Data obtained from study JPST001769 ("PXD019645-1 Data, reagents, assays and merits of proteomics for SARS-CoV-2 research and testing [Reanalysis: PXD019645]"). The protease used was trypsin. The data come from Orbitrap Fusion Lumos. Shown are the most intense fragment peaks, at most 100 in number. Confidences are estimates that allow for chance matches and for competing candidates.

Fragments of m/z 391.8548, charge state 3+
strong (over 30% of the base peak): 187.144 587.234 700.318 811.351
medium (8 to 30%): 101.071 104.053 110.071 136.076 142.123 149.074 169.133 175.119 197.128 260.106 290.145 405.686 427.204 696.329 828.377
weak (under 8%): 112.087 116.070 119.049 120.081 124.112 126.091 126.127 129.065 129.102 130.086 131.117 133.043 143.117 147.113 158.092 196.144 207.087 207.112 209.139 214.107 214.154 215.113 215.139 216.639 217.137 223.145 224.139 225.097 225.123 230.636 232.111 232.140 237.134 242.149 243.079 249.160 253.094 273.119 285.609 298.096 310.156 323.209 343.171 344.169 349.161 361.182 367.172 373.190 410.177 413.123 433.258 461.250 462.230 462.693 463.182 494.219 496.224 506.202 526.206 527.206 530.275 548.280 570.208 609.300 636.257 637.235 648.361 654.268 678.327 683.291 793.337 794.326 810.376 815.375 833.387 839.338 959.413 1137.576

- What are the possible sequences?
  TIMQLC[+57.0215]HDR 0.99

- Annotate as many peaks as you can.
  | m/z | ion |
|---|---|
| 101.071 | immonium Q |
| 104.053 | immonium M |
| 110.071 | immonium H |
| 112.087 | immonium R-NH3 |
| 133.043 | immonium C(cam) |
| 158.092 | y1-NH3 |
| 175.119 | y1 |
| 187.144 | a2 |
| 197.128 | b2-H2O |
| 214.107 | y3^2 |
| 214.154 | internal QL-CO |
| 215.139 | b2 |
| 225.097 | internal HD-CO |
| 232.111 | internal MQ-CO |
| 242.149 | internal QL |
| 253.094 | internal HD |
| 260.106 | internal MQ |
| 273.119 | y2-NH3 |
| 285.609 | y4-NH3^2 |
| 290.145 | y2 |
| 298.096 | internal C[+57.0215]H |
| 373.190 | internal IMQ |
| 405.686 | y6-H2O^2 |
| 410.177 | y3-NH3 |
| 413.123 | internal C[+57.0215]HD |
| 427.204 | y3 |
| 526.206 | internal LC[+57.0215]HD |
| 570.208 | y4-NH3 |
| 587.234 | y4 |
| 683.291 | y5-NH3 |
| 700.318 | y5 |
| 811.351 | y6-NH3 |
| 828.377 | y6 |
| 959.413 | y7 |

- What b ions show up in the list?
  b2.